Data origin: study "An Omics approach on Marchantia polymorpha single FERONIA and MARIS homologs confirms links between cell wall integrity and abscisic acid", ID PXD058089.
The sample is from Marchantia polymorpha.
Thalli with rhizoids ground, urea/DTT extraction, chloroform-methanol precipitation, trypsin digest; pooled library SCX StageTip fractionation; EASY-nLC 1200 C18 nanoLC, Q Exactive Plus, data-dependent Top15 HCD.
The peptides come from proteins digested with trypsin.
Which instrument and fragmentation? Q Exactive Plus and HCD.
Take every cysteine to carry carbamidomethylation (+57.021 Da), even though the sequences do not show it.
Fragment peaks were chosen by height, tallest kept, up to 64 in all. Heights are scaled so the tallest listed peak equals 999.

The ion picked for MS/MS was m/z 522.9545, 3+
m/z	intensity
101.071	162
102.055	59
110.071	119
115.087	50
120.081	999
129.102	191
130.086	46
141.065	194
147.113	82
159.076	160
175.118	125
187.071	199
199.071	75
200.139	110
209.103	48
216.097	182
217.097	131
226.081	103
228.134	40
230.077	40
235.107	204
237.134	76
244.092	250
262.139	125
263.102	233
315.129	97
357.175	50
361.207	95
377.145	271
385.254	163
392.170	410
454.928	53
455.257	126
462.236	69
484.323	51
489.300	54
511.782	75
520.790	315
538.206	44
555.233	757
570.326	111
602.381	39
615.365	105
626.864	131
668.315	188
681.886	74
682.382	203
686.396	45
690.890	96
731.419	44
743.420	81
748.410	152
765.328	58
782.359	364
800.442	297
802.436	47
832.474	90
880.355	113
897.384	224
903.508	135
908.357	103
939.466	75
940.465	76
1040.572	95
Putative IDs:
- ADQLVHATEIKVDK: 0.99
Formula: C68H115N19O23; Mass error: +0.2 ppm; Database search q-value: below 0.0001; Precursor neutral mass: 1565.842 Da
Explained peaks: immonium Q 101.071, immonium E 102.055, immonium H 110.071, y1-H2O 129.102, y1-NH3 130.086, y1 147.113, a2 159.076, b2 187.071, y2 262.139, b3 315.129, internal-DQL 357.175, y3 361.207, y4 489.300, y9-H2O^2 511.782, y9^2 520.790, y10^2 570.326, y5 602.381, y11^2 626.864, y12-H2O^2 681.886, y12-NH3^2 682.382, y12^2 690.890, y6 731.419, y13^2 748.410, y7 832.474, y8 903.508, y9 1040.572
Further peaks fit a co-eluting peptide: NEGGAMVPIR [z=2] - y1 175.118, b2 244.092, y3 385.254, y4 484.323, y5 615.365, y6 686.396, y7 743.420, y8 800.442